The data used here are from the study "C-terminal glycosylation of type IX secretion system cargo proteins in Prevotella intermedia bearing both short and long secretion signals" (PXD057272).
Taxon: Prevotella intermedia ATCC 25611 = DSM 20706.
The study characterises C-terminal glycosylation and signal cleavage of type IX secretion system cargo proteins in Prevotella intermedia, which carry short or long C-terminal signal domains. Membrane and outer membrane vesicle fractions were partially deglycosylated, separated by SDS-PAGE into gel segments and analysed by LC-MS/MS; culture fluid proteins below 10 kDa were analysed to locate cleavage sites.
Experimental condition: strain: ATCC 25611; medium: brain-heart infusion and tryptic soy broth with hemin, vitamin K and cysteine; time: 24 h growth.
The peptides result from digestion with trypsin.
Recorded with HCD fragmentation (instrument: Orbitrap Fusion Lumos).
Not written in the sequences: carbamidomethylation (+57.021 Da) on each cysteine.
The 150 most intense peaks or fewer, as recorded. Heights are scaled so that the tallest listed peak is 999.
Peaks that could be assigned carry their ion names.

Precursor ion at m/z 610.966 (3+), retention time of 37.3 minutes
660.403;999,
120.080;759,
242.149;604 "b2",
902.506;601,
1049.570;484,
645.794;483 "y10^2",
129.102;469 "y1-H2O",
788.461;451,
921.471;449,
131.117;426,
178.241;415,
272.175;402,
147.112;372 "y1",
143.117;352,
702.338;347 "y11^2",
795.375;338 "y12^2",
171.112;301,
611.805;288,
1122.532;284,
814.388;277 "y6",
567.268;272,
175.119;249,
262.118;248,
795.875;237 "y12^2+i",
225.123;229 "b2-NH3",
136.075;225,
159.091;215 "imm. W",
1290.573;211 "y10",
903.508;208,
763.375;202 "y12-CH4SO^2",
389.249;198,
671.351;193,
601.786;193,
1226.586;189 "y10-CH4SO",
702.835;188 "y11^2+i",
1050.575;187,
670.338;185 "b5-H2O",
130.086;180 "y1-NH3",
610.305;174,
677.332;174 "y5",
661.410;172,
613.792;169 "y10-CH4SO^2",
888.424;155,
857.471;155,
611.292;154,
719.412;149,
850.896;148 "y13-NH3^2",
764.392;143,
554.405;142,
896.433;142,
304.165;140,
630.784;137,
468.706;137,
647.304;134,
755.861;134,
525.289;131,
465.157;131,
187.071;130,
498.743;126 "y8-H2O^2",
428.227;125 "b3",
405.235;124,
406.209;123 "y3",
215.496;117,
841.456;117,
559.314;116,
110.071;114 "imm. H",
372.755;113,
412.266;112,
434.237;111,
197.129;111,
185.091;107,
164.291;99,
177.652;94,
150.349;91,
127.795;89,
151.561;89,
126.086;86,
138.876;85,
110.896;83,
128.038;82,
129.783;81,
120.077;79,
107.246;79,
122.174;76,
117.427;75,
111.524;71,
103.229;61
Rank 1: LQWIM(+15.99)ESIHE(+14.02)QCVK (highly likely, 85%); something else (less likely, 15%)
Mods: oxidation on M5 and methylation on E10
Calculated mass: 1829.8804 Da
Share of listed intensity explained: 31%
Bond coverage: 7 of 13
Order not fixed by the main ion series: L1-Q2, M5-I8, E10-Q11, C12-V13